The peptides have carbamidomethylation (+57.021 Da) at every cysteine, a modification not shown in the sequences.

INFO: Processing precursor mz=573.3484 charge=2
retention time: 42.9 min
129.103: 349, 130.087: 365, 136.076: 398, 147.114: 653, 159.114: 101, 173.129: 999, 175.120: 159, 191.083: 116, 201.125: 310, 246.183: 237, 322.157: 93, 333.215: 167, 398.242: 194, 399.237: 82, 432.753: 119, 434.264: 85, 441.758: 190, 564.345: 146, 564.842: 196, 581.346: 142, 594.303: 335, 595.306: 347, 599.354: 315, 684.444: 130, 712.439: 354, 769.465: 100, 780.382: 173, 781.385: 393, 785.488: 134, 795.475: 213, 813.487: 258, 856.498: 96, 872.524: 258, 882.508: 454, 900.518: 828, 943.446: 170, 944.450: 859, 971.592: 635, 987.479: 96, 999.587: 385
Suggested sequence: RLEISLTSVK
Probability correct: 99%
Next best: none found
Explained intensity: 69%
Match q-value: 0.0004
Source protein: Galectin-3-binding protein (LOC113939239, A0A6J2FLH2)
Protein positions: 525-534
Species: Zalophus californianus
Measured neutral mass: 1144.682 Da
Ion assignments: 173.129 int. IS-CO; 900.518 b(8); 147.114 y(1); 971.592 a(9); 882.508 b(8)-H2O; 999.587 b(9); 130.087 y(1)-NH3; 712.439 b(6); 129.103 y(1)-H2O; 599.354 b(5); 201.125 int. IS; 872.524 a(8); 813.487 b(7); 246.183 y(2); 795.475 b(7)-H2O; 564.842 prec-NH3 2+; 398.242 b(7)-H2O 2+; 441.758 b(8)-H2O 2+; 333.215 y(3); 564.345 prec-H2O 2+; 581.346 b(5)-H2O; 785.488 a(7); 684.444 a(6); 434.264 y(4); 399.237 b(3)

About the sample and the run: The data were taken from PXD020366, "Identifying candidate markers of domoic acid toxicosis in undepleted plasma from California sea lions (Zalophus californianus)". The specimen is from Zalophus californianus. Sample details: material: plasma, undepleted. Protease: trypsin. Data acquired on Orbitrap Fusion Lumos.